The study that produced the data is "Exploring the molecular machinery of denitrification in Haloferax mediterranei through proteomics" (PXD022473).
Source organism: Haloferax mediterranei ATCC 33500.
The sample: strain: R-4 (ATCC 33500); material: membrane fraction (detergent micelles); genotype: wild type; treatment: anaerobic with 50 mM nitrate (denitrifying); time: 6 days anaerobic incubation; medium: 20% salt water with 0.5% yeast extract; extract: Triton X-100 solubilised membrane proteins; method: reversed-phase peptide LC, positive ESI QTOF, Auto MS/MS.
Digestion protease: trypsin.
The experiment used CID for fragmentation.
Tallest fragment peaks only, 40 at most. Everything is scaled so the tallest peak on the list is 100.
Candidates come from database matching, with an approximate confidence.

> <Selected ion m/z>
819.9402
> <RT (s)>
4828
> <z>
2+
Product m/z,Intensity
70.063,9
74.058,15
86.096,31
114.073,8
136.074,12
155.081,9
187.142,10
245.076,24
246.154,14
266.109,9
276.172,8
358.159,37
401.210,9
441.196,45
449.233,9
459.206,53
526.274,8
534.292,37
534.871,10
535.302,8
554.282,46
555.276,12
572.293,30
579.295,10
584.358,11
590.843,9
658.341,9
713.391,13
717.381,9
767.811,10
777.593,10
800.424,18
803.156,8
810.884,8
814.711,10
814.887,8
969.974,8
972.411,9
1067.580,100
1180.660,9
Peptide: DELTLPGLSEPQLAR [firm]
Calculated monoisotopic mass: 1637.8625 Da
Explained intensity: 72%
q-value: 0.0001
Precursor neutral mass: 1637.866 Da
Assigned peaks: 70.063 (imm(P)) | 74.058 (imm(T)) | 86.096 (imm(L/I)) | 155.081 (PG internal) | 245.076 (b2) | 246.154 (y2) | 358.159 (b3) | 441.196 (b4-H2O) | 459.206 (b4) | 534.292 (y10²⁺) | 554.282 (b5-H2O) | 572.293 (b5) | 584.358 (y5) | 590.843 (y11²⁺) | 713.391 (y6) | 800.424 (y7) | 1067.580 (y10) | 1180.660 (y11)